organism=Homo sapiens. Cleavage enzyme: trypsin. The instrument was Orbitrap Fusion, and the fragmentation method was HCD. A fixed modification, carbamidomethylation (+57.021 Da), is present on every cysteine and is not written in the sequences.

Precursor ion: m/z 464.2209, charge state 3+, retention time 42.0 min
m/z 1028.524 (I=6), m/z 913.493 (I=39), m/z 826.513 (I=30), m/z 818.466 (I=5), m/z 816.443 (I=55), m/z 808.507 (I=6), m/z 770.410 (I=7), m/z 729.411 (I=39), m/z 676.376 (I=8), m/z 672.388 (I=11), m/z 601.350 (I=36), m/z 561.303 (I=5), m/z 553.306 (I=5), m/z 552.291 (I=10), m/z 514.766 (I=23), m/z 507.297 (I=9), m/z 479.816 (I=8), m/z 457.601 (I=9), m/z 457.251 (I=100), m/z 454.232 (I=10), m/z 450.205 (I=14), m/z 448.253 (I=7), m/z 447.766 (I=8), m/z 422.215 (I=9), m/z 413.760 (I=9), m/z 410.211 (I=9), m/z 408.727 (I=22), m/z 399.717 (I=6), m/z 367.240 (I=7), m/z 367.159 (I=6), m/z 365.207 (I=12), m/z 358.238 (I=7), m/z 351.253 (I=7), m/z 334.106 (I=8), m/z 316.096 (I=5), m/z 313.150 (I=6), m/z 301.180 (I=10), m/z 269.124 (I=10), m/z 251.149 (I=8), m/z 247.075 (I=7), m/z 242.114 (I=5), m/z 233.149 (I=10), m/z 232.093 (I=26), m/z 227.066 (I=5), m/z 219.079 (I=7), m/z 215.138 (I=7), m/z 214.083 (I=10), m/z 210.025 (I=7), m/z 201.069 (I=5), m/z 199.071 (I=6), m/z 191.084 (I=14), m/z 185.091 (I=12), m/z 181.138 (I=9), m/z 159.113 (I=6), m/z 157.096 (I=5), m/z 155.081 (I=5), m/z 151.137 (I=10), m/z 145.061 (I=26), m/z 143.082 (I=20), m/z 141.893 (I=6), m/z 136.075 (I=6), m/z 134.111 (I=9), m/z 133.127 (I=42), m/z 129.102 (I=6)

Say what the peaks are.
457.251 [y9^2+], 816.443 [y8], 729.411 [y7], 913.493 [y9], 601.350 [y5], 232.093 [b3], 145.061 [b2], 514.766 [y10^2+], 408.727 [y8^2+], 191.084 [int(SM-CO)], 185.091 [int(PS)], 365.207 [y7^2+], 672.388 [y6], 301.180 [y5^2+], 214.083 [b3-H2O], 181.138 [y1], 334.106 [int(SMD)], 219.079 [int(SM)], 367.240 [y3], 247.075 [int(MD)], 313.150 [int(PSGA)], 1028.524 [y10], 399.717 [y8-H2O^2+], 242.114 [int(PSG)], 316.096 [int(SMD-H2O)], 201.069 [int(SM-H2O)], 157.096 [int(PS-CO)]

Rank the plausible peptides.
SGSMDPSGAHPSVR(+6), 99%

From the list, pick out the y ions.
y1, y3, y5, y6, y7, y8, y9 and y10.

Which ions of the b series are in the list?
b2 and b3.

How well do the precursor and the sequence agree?
Calc. m/z 464.2207, error +0.5 ppm.